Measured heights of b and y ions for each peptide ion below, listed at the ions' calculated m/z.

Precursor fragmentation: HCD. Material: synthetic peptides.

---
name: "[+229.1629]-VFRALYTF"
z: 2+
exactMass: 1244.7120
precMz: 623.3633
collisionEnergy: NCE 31
peaks:
  - [1080.640, 14.6, "b7"]
  - [979.593, 36.4, "b6"]
  - [917.488, 60.0, "y7"]
  - [816.529, 16.4, "b5"]
  - [770.420, 9.1, "y6"]
  - [703.445, 7.3, "b4"]
  - [632.408, 5.5, "b3"]
  - [540.824, 100.0, "b7^2+"]
  - [490.300, 67.3, "b6^2+"]
  - [476.307, 58.2, "b2"]
  - [430.197, 12.7, "y3"]
  - [408.768, 30.9, "b5^2+"]
  - [352.226, 9.1, "b4^2+"]
  - [329.239, 27.3, "b1"]
  - [267.134, 72.7, "y2"]
  - [166.086, 40.0, "y1"]

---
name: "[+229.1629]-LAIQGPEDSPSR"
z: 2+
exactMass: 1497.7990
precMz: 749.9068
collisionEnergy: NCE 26
peaks:
  - [1324.695, 2.0, "b11"]
  - [1156.559, 12.0, "y11"]
  - [1140.610, 6.0, "b9"]
  - [1085.522, 6.0, "y10"]
  - [1053.578, 44.0, "b8"]
  - [972.438, 8.0, "y9"]
  - [938.551, 5.0, "b7"]
  - [844.380, 13.0, "y8"]
  - [787.358, 5.0, "y7"]
  - [712.456, 7.0, "b5"]
  - [655.434, 19.0, "b4"]
  - [561.263, 9.0, "y5"]
  - [543.265, 1.0, "y10^2+"]
  - [527.375, 20.0, "b3"]
  - [446.236, 100.0, "y4"]
  - [414.291, 18.0, "b2"]
  - [359.204, 5.0, "y3"]
  - [343.254, 21.0, "b1"]
  - [175.119, 5.0, "y1"]

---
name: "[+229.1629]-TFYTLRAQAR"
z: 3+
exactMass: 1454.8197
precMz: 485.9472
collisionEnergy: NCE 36
peaks:
  - [855.481, 9.0, "b5"]
  - [815.485, 5.0, "y7"]
  - [742.397, 48.0, "b4"]
  - [641.350, 100.0, "b3"]
  - [605.843, 39.0, "b8^2+"]
  - [601.353, 2.0, "y5"]
  - [563.312, 24.0, "y9^2+"]
  - [541.813, 7.0, "b7^2+"]
  - [506.295, 23.0, "b6^2+"]
  - [489.778, 11.0, "y8^2+"]
  - [478.286, 100.0, "b2"]
  - [445.252, 73.0, "y4"]
  - [408.246, 4.0, "y7^2+"]
  - [374.215, 16.0, "y3"]
  - [357.722, 8.0, "y6^2+"]
  - [331.218, 32.0, "b1"]
  - [301.180, 2.0, "y5^2+"]
  - [246.156, 12.0, "y2"]
  - [223.130, 1.0, "y4^2+"]
  - [175.119, 67.0, "y1"]

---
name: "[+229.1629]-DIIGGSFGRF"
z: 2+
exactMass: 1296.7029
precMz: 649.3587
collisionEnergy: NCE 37
peaks:
  - [976.530, 25.0, "b8"]
  - [953.520, 93.0, "y9"]
  - [919.509, 23.0, "b7"]
  - [840.436, 51.0, "y8"]
  - [772.440, 75.0, "b6"]
  - [727.352, 53.0, "y7"]
  - [685.408, 35.0, "b5"]
  - [670.331, 10.0, "y6"]
  - [628.387, 19.0, "b4"]
  - [613.309, 5.0, "y5"]
  - [571.365, 42.0, "b3"]
  - [566.819, 30.0, "b9^2+"]
  - [526.277, 6.0, "y4"]
  - [458.281, 60.0, "b2"]
  - [379.209, 5.0, "y3"]
  - [345.197, 100.0, "b1"]
  - [166.086, 11.0, "y1"]

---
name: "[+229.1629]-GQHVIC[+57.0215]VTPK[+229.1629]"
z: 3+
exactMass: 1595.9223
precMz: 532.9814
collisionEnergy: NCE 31
peaks:
  - [1023.561, 2.0, "b7"]
  - [946.559, 15.0, "y6"]
  - [924.492, 2.0, "b6"]
  - [833.475, 35.0, "y5"]
  - [764.462, 12.0, "b5"]
  - [673.445, 20.0, "y4"]
  - [651.378, 25.0, "b4"]
  - [574.376, 38.0, "y3"]
  - [562.808, 8.0, "b8^2+"]
  - [552.309, 51.0, "b3"]
  - [512.284, 12.0, "b7^2+"]
  - [473.328, 100.0, "y2"]
  - [462.750, 49.0, "b6^2+"]
  - [417.241, 29.0, "y5^2+"]
  - [415.250, 7.0, "b2"]
  - [382.734, 33.0, "b5^2+"]
  - [376.276, 15.0, "y1"]
  - [326.192, 67.0, "b4^2+"]
  - [287.692, 4.0, "y3^2+"]
  - [276.658, 53.0, "b3^2+"]
  - [237.168, 12.0, "y2^2+"]

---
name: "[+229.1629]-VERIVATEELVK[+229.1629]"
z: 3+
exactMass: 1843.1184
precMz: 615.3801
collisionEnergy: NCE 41
peaks:
  - [1369.789, 5.0, "b10"]
  - [1256.705, 9.0, "b9"]
  - [1127.662, 3.0, "b8"]
  - [1117.667, 3.0, "y8"]
  - [1018.598, 7.0, "y7"]
  - [947.561, 5.0, "y6"]
  - [846.513, 19.0, "y5"]
  - [758.451, 4.0, "y11^2+"]
  - [734.932, 5.0, "b11^2+"]
  - [717.471, 18.0, "y4"]
  - [693.930, 7.0, "y10^2+"]
  - [685.398, 27.0, "b10^2+"]
  - [628.856, 56.0, "b9^2+"]
  - [615.879, 10.0, "y9^2+"]
  - [614.382, 3.0, "b3"]
  - [588.428, 31.0, "y3"]
  - [564.335, 19.0, "b8^2+"]
  - [499.813, 6.0, "b7^2+"]
  - [475.344, 55.0, "y2"]
  - [458.281, 9.0, "b2"]
  - [449.290, 5.0, "b6^2+"]
  - [413.771, 6.0, "b5^2+"]
  - [376.276, 100.0, "y1"]
  - [364.237, 3.0, "b4^2+"]
  - [329.239, 8.0, "b1"]
  - [307.695, 19.0, "b3^2+"]

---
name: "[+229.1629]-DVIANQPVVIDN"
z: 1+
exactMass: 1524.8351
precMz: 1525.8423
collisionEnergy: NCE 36
peaks:
  - [1165.678, 4.0, "b9"]
  - [1066.609, 11.0, "b8"]
  - [967.541, 8.0, "b7"]
  - [870.488, 64.0, "b6"]
  - [742.430, 71.0, "b5"]
  - [656.361, 3.0, "y6"]
  - [628.387, 65.0, "b4"]
  - [557.350, 94.0, "b3"]
  - [444.266, 100.0, "b2"]
  - [361.172, 2.0, "y3"]
  - [345.197, 74.0, "b1"]
  - [248.088, 4.0, "y2"]
  - [133.061, 1.0, "y1"]

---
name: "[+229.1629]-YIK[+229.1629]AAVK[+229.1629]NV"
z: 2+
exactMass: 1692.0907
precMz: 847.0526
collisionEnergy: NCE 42
peaks:
  - [1300.872, 7.0, "y8"]
  - [1187.788, 10.0, "y7"]
  - [1104.718, 26.0, "b6"]
  - [1005.650, 48.0, "b5"]
  - [934.613, 43.0, "b4"]
  - [863.576, 63.0, "b3"]
  - [830.530, 29.0, "y6"]
  - [788.513, 16.0, "b8^2+"]
  - [759.493, 22.0, "y5"]
  - [731.492, 19.0, "b7^2+"]
  - [688.456, 24.0, "y4"]
  - [650.939, 10.0, "y8^2+"]
  - [594.397, 3.0, "y7^2+"]
  - [589.387, 50.0, "y3"]
  - [552.863, 5.0, "b6^2+"]
  - [506.318, 45.0, "b2"]
  - [503.328, 9.0, "b5^2+"]
  - [467.810, 6.0, "b4^2+"]
  - [393.234, 100.0, "b1"]

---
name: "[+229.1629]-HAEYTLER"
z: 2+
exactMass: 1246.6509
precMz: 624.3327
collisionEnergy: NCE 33
peaks:
  - [1073.547, 47.0, "b7"]
  - [944.504, 17.0, "b6"]
  - [881.436, 73.0, "y7"]
  - [831.420, 26.0, "b5"]
  - [810.399, 20.0, "y6"]
  - [730.372, 29.0, "b4"]
  - [681.357, 37.0, "y5"]
  - [567.309, 39.0, "b3"]
  - [438.266, 17.0, "b2"]
  - [416.214, 12.0, "b5^2+"]
  - [367.229, 52.0, "b1"]
  - [365.690, 15.0, "b4^2+"]
  - [304.162, 10.0, "y2"]
  - [175.119, 100.0, "y1"]